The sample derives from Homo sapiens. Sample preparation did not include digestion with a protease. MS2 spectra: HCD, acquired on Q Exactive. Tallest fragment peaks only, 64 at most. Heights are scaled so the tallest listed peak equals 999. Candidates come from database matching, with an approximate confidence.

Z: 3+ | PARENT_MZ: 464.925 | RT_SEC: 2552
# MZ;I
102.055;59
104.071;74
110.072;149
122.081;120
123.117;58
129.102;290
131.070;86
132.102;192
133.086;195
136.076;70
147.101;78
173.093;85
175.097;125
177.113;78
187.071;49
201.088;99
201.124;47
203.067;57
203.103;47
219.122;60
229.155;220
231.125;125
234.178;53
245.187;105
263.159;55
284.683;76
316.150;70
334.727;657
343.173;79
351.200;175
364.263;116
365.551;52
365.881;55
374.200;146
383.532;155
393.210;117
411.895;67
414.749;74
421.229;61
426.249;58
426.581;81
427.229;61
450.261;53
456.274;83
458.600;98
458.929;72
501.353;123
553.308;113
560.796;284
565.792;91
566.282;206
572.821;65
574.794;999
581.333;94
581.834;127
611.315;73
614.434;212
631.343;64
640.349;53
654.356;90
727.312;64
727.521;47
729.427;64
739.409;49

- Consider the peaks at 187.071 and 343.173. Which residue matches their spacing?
  The residue matching the gap of 156.102 is arginine (R), residue mass 156.101.

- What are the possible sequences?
  GERPLTKDNHLL
Confidence: very strong, 99%

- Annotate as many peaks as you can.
  102.055 immonium E
110.072 immonium H
132.102 y1+
187.071 b2+
245.187 y2+
343.173 b3+
553.308 b5+
565.792 b10-H2O++
566.282 b10-NH3++
574.794 b10++
611.315 y5+
654.356 b6+
739.409 y6+
Probable second peptide in the scan: SDILVRKV [z=2] - b2+ 203.067, b3+ 316.150, y4+ 501.353, y5+ 614.434, y6+ 727.521